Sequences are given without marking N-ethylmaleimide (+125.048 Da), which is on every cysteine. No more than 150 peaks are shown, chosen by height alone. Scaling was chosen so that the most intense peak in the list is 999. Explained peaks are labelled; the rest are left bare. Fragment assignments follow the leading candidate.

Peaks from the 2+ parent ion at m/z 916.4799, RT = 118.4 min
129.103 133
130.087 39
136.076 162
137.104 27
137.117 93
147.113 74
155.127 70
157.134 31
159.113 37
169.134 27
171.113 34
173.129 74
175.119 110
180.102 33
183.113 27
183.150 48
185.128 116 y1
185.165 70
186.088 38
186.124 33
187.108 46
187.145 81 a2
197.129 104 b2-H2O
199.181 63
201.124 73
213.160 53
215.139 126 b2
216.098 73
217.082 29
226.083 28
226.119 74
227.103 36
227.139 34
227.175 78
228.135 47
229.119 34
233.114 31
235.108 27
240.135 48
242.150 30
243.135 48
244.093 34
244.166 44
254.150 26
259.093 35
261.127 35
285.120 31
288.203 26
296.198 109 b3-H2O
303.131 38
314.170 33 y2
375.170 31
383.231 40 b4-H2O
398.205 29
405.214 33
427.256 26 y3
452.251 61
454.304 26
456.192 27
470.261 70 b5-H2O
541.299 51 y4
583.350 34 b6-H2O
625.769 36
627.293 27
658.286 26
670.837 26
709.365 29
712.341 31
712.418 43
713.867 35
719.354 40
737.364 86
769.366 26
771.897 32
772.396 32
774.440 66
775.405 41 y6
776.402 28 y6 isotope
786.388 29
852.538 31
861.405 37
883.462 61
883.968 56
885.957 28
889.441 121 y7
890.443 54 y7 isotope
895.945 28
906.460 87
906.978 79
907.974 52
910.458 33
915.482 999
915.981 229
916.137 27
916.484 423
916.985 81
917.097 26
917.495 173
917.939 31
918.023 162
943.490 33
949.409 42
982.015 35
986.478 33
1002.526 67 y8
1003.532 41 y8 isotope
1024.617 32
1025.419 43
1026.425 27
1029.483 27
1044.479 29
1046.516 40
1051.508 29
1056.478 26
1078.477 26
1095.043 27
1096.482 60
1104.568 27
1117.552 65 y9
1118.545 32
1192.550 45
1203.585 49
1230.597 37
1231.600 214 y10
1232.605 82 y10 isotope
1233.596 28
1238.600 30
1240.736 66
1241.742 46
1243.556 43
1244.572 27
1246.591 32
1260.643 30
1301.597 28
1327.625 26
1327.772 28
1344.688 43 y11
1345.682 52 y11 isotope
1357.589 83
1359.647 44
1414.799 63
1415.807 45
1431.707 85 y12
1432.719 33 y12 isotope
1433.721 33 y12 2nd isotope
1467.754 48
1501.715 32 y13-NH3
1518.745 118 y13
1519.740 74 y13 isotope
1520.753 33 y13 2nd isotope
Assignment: ITVSSINDINSFNLER(+10.01) - confident, 99%
PTMs: a heavy SILAC label on R16
Mass error: +5.5 ppm
Matched intensity: 22%
Protein match: IGF-II mRNA-binding protein, isoform L (Imp, M9NF14)
Protein's organism: Drosophila melanogaster
Residues the ladder does not order: I1-T2, S11-F12

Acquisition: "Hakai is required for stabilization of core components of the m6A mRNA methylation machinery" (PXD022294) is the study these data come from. Sample: Drosophila melanogaster. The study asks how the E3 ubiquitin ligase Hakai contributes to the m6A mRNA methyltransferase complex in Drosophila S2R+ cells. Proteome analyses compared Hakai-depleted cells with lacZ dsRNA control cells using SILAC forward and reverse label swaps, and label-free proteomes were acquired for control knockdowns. Sample conditions: strain: S2R+; material: cells; silac mix: Hakai knockdown (heavy) vs lacZ control knockdown (light), forward. The peptides result from digestion with trypsin. For these measurements the instrument was Q Exactive Plus and fragmentation was done by HCD.